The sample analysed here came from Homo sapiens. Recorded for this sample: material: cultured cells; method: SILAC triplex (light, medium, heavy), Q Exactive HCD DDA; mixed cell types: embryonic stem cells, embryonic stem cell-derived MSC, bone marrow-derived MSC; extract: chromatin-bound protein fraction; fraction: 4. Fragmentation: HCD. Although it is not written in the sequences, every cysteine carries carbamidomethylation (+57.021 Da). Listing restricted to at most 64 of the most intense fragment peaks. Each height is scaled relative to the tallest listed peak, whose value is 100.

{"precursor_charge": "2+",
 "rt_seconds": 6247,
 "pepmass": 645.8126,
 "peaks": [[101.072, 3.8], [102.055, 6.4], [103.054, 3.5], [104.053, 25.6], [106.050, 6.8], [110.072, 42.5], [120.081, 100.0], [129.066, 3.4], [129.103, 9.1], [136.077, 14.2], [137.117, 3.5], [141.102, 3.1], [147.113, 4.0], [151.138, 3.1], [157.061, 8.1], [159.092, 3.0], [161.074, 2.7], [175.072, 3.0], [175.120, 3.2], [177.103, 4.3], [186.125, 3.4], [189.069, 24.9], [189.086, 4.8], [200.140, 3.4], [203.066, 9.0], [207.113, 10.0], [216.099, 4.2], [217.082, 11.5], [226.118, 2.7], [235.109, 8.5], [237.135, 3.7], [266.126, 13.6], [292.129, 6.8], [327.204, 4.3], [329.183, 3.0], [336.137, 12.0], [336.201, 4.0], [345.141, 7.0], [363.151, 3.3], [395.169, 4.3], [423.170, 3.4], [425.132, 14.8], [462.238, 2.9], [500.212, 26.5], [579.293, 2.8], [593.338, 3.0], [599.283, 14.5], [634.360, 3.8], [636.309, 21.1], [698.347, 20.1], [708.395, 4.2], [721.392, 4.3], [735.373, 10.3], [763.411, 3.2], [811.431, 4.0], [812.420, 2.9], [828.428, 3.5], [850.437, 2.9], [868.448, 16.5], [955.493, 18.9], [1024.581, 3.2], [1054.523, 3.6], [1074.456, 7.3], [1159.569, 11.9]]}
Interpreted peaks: 101.07: imm. Q | 102.06: imm. E | 104.05: imm. M | 106.05: y1 | 110.07: imm. H | 120.08: imm. F | 161.07: a2 | 189.07: b2 | 207.11: FS-CO internal | 217.08: y2-H2O | 235.11: FS internal | 237.14: VH internal | 266.13: HQ internal | 292.13: GFS internal | 336.14: b3 | 336.20: VVH internal | 345.14: y3-H2O | 363.15: y3 | 395.17: HQE internal | 423.17: b4 | 500.21: y4 | 599.28: y5 | 698.35: y6 | 811.43: y7 | 850.44: y8-H2O | 868.45: y8 | 955.49: y9 | 1159.57: y11
Best candidate: MGFSGIVVHQES
Confidence: secure
Could also be: none
Formula: C56H87N15O18S
Theoretical neutral mass: 1289.6074 Da
Mass error: +2.5 ppm
Share of listed intensity explained: 69%
From protein: Actin-related protein 8 (ACTR8, Q9H981)
Taxon: Homo sapiens
Measured neutral mass: 1289.611 Da